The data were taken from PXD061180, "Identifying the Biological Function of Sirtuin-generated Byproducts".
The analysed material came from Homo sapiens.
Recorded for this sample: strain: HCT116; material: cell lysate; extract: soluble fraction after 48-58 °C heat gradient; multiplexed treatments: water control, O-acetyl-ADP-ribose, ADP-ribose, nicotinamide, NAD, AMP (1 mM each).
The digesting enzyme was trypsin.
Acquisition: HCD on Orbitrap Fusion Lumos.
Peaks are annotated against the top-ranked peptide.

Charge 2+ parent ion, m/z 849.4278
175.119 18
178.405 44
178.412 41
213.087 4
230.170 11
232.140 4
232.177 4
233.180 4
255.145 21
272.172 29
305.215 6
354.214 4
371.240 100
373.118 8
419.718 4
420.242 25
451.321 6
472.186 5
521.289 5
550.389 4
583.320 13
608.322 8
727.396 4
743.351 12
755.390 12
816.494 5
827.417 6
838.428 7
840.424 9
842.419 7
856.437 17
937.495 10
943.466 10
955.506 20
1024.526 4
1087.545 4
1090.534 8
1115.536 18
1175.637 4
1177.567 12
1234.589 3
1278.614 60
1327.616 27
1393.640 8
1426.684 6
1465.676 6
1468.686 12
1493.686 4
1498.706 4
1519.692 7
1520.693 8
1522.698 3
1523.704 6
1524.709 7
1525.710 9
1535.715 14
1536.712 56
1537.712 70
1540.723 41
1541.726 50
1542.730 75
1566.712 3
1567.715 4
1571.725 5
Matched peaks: 175.119 -> y1 +R; 272.172 -> y2 +P; 371.240 -> y3 +V; 583.320 -> y5 +PD; 743.351 -> y6 +C(+57.02); 842.419 -> y7 +V; 943.466 -> y8 +T; 1090.534 -> y9 +F; 1177.567 -> y10 +S; 1278.614 -> y11 +T; 420.242 -> b1 +(+304.21)-D; 521.289 -> b2 +T; 608.322 -> b3 +S; 755.390 -> b4 +F; 856.437 -> b5 +T; 955.506 -> b6 +V; 1115.536 -> b7 +C(+57.02); 1327.616 -> b9 +PD; 1426.684 -> b10 +V; 255.145 -> y2-NH3; 354.214 -> y3-NH3; 838.428 -> b5-H2O; 937.495 -> b6-H2O; 727.396 -> a4; 1087.545 -> a7; 840.424 -> precursor-H2O 2+; 213.087 -> internal PD; 373.118 -> internal C(+57.02)PD; 472.186 -> internal VC(+57.02)PD; 305.215 -> cleaved tag
Hits:
1. (+304.21)-DTSFTVC(+57.02)PDVPR [firm]
Molecular formula: C67[13C]7H117N17[15N]2O24S | Theoretical neutral mass: 1696.8415 Da | Share of listed intensity explained: 48% | Cleavages seen: 10 of 11 | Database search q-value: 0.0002 | Protein's organism: Homo sapiens | Order taken from the database: P8-D9